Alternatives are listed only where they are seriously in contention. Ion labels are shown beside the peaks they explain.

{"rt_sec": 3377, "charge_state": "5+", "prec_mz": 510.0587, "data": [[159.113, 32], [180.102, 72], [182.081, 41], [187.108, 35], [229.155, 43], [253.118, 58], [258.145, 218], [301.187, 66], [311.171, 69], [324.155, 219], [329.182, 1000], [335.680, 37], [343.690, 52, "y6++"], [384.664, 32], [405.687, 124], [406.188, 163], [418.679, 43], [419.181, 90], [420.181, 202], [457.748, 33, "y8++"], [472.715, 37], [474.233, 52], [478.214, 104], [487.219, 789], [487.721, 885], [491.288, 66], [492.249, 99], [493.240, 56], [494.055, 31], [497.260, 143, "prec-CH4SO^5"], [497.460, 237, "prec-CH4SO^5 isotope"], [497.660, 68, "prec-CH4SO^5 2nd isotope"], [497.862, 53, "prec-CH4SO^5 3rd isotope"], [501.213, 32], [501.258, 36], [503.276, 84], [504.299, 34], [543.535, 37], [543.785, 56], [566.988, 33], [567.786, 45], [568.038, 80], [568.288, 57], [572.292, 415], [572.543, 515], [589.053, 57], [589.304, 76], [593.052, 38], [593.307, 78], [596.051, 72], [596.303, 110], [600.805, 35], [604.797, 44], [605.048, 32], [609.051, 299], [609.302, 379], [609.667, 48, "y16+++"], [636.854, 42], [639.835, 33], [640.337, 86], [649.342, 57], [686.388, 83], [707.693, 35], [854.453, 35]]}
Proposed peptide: IM(ox)DTNEEERVKGITVEVGRAHF (60%); or anything else (40%)
Measured neutral mass: 2545.257 Da

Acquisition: Taxon: Chlamydomonas reinhardtii. Sample conditions: run type: fraction series; strain: UTEX 90; material: whole-cell native extract; treatment: DSSO crosslinking (0.5 mM, 1 hour); extract: size exclusion chromatography fraction of native extract; fraction: SEC fraction 14. The digest was prepared with chymotrypsin. Instrument: Orbitrap Fusion Lumos; fragmentation: CID.